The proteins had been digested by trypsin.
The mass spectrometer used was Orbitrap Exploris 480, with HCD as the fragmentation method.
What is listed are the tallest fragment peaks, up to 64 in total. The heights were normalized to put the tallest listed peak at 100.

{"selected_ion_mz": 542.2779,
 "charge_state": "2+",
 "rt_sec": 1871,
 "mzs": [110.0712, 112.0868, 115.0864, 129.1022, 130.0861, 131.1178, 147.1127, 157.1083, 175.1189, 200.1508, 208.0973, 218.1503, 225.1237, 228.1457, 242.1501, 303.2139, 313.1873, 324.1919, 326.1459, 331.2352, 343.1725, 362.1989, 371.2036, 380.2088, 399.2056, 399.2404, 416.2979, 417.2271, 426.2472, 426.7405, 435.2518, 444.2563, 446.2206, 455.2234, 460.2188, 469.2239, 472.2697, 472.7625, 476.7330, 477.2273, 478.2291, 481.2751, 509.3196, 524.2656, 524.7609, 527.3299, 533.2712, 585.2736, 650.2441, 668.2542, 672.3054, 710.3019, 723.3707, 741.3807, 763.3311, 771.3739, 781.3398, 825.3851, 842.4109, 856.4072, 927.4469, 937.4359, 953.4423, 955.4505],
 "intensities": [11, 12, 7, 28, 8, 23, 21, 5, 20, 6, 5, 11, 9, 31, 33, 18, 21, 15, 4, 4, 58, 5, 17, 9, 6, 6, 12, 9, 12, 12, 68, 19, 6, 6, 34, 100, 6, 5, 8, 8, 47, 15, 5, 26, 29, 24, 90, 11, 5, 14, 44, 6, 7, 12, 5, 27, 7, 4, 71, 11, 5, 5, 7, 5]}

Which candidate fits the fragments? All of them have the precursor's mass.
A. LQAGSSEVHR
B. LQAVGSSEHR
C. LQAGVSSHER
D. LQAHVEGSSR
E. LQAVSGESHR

E.

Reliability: 0.90
Matched peaks: imm(H) (110.0712); imm(R-17) (112.0868); y1-18 (157.1083); y1 (175.1189); b2-17 (225.1237); b2 (242.1501); b3 (313.1873); y3 (399.2056); b9-18^2 (446.2206); b9^2 (455.2234); y9-18^2 (476.7330); y9-17^2 (477.2273); b5-18 (481.2751); precursor-18^2 (533.2712); y5 (585.2736); y6 (672.3054); y7 (771.3739); y8-17 (825.3851); y8 (842.4109); y9-17 (953.4423)